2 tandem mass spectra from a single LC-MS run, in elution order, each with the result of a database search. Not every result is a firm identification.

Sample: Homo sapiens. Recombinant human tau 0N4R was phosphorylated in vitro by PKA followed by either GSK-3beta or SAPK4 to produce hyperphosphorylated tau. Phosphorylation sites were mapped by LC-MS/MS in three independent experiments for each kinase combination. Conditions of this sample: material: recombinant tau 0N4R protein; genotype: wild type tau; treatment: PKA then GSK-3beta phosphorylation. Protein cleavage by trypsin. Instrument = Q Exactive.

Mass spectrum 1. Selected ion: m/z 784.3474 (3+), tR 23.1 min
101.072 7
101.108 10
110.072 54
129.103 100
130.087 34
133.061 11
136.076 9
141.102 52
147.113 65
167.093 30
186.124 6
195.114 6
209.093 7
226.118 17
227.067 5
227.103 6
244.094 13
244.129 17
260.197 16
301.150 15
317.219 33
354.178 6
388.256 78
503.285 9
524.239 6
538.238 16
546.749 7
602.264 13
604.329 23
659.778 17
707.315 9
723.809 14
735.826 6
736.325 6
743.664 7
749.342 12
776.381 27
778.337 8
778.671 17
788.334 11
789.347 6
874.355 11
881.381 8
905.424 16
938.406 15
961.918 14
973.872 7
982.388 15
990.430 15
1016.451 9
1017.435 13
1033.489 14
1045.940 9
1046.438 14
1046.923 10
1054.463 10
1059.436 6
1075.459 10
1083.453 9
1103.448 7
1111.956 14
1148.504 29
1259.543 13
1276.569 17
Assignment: KDQGGYTMH(cam)QDQEGDTDAGLK 0.35; or KDQGGYTM(cam)HQDQEGDTDAGLK 0.25
Fragment matches (first sequence): 101.072 (immonium Q); 101.108 (a1); 110.072 (immonium H); 129.103 (y1-H2O); 130.087 (y1-NH3); 136.076 (immonium Y); 147.113 (y1); 226.118 (b2-H2O); 227.103 (b2-NH3); 244.094 (int. DQ); 244.129 (b2); 260.197 (y2); 317.219 (y3); 354.178 (b3-H2O); 388.256 (y4); 503.285 (y5); 538.238 (b9^2); 602.264 (b10^2); 604.329 (y6); 659.778 (b11^2); 723.809 (b12^2); 735.826 (y13^2); 736.325 (y13^2 13C); 776.381 (y8); 778.337 (precursor-H2O^3); 778.671 (precursor-NH3^3); 788.334 (b13^2); 874.355 (b15^2); 881.381 (b8); 905.424 (y9); 961.918 (y17^2); 973.872 (b17-NH3^2); 982.388 (b17^2); 990.430 (y18^2); 1016.451 (y10-NH3); 1033.489 (y10); 1045.940 (y19-NH3^2); 1046.438 (b19^2); 1054.463 (y19^2); 1075.459 (b9); 1103.448 (y20-NH3^2); 1111.956 (y20^2); 1148.504 (y11); 1259.543 (y12-NH3); 1276.569 (y12)

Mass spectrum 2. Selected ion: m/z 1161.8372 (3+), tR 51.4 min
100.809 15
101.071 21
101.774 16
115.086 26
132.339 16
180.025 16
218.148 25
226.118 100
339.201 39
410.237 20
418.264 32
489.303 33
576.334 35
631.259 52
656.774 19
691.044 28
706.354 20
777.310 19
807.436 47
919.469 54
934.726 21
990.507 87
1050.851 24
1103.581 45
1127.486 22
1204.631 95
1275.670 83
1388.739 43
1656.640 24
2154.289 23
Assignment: HLS(ph)NVSSTGS(ph)IDMVDS(ph)PQLATLADEVSASLAK 0.15; or HLS(ph)NVSST(ph)GSIDMVDS(ph)PQLATLADEVSASLAK 0.15; or HLS(ph)NVSS(ph)TGSIDMVDS(ph)PQLATLADEVSASLAK 0.10; or HLS(ph)NVS(ph)STGSIDMVDS(ph)PQLATLADEVSASLAK 0.10
Fragment matches (first sequence): 101.071 (immonium Q); 218.148 (y2); 226.118 (int. PQ); 339.201 (int. PQL); 410.237 (int. PQLA); 418.264 (y4); 489.303 (y5); 576.334 (y6); 631.259 (b5); 807.436 (y16^2); 919.469 (y9); 990.507 (y10); 1103.581 (y11); 1204.631 (y12); 1275.670 (y13); 1388.739 (y14)